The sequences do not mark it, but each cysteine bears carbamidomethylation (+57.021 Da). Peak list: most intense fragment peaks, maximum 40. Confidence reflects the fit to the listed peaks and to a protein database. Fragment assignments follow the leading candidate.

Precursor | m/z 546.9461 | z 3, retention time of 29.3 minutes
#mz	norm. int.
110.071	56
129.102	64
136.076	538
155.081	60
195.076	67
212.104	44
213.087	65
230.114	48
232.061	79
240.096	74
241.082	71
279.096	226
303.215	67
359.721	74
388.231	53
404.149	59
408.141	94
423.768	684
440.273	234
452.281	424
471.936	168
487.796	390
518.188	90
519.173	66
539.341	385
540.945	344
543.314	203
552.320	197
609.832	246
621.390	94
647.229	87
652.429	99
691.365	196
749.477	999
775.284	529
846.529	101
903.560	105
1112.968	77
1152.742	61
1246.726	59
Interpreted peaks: 110.071 (imm(H)), 129.102 (y1-H2O), 136.076 (imm(Y)), 155.081 (internal GP), 230.114 (a2), 240.096 (b2-H2O), 241.082 (b2-NH3), 279.096 (internal YD), 303.215 (y2), 404.149 (b3-NH3), 408.141 (internal EYD), 423.768 (y7^2), 440.273 (y3), 452.281 (y8^2), 487.796 (y9^2), 518.188 (b4-H2O), 519.173 (b4-NH3), 539.341 (y4), 540.945 (prec-H2O^3), 543.314 (y10-H2O^2), 552.320 (y10^2), 609.832 (y11^2), 647.229 (b5-H2O), 652.429 (y5), 691.365 (y12^2), 749.477 (y6), 775.284 (b7-H2O), 846.529 (y7), 903.560 (y8)
Possible peptides:
  QEYDEAGPPIVHRK - 0.99
Modified residues: none | Formula: C72H111N21O23 | Monoisotopic mass: 1637.8162 Da | Error: +0.2 ppm | Bond coverage: 11 of 13 | Source protein: Beta-actin-like protein 2 (ACTBL2, Q562R1) | Protein's organism: Homo sapiens

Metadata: The sample was prepared from Homo sapiens. The proteins had been digested by trypsin. MS/MS fragmentation: HCD.